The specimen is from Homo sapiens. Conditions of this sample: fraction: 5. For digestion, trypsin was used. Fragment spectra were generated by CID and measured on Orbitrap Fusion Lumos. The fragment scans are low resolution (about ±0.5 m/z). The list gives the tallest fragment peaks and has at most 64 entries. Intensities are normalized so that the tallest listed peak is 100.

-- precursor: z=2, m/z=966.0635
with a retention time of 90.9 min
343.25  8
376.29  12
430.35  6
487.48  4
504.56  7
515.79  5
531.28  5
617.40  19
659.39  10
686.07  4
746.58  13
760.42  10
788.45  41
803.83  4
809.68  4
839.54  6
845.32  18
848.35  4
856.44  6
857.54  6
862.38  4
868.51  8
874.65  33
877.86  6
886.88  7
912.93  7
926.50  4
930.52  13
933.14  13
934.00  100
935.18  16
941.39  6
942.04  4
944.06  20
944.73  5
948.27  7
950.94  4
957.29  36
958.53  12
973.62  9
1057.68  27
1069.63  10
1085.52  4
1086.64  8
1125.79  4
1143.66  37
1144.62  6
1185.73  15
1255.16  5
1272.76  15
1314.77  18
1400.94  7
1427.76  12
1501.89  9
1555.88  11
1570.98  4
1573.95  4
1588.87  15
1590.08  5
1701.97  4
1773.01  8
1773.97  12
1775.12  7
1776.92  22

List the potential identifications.
(+229.16)-LSTQEGLVQELQK(+229.16) (0.99)

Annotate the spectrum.
343.25 b(1) | 376.29 y(1) | 430.35 b(2) | 531.28 b(3) | 617.40 y(3) | 659.39 b(4) | 746.58 y(4) | 760.42 a(5) | 788.45 b(5) | 845.32 b(6) | 856.44 y(5)-H2O | 857.54 y(5)-NH3 | 874.65 y(5) | 930.52 a(7) | 957.29 parent-H2O(2+) | 973.62 y(6) | 1057.68 b(8) | 1069.63 y(7)-NH3 | 1086.64 y(7) | 1125.79 y(8)-H2O | 1143.66 y(8) | 1144.62 y(8) iso1 | 1185.73 b(9) | 1272.76 y(9) | 1314.77 b(10) | 1400.94 y(10) | 1427.76 b(11) | 1501.89 y(11) | 1555.88 b(12) | 1570.98 y(12)-H2O | 1588.87 y(12)

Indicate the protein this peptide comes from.
Kinesin-like protein KIFC1 (KIFC1, Q9BW19), residues 220 to 232.

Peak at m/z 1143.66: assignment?
m/z 1143.66: y(8), the last 8 residues (GLVQELQK), charge 1+.

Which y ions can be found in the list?
y1, y3, y4, y5, y6, y7, y8, y9, y10, y11 and y12.

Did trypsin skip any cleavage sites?
No site was missed.